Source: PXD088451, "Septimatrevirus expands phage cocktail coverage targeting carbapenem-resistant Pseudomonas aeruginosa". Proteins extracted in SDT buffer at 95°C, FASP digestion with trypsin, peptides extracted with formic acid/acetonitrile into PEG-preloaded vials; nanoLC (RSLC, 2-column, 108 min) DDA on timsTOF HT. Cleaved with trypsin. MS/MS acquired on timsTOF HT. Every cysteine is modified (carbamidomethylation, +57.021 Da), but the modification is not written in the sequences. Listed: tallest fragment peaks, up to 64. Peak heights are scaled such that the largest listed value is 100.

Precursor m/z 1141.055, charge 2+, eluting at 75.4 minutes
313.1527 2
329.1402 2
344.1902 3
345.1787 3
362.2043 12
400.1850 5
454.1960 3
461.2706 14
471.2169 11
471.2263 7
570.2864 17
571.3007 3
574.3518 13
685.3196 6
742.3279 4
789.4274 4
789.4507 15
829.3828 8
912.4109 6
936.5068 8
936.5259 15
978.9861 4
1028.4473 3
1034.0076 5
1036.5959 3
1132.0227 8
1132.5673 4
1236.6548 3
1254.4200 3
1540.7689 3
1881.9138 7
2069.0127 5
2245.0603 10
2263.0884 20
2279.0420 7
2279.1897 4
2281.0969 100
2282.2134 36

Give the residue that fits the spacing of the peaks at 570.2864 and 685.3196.
The difference is 115.0332, which corresponds to aspartate (D), residue mass 115.0269.

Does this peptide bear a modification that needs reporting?
No modifications to list.

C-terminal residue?
Lysine (K)

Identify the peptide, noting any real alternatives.
1. DVNAAVDGSTDGGSVFSQLVQSK (prob. 99%)

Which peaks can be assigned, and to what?
ion	m/z
prec	2281.0969
b(6)	570.2864
y(7)	789.4507
y(4)	461.2706
y(5)	574.3518
y(3)	362.2043
b(5)	471.2169
y(8)	936.5068
b(9)	829.3828
y(19)	1881.9138
b(10)-H2O	912.4109
b(7)	685.3196
y(21)(2+)	1034.0076
b(4)	400.1850
b(8)	742.3279
b(5)-NH3	454.1960
y(3)-H2O	344.1902
y(3)-NH3	345.1787
y(12)	1236.6548
b(3)	329.1402

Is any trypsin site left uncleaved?
Count: 0.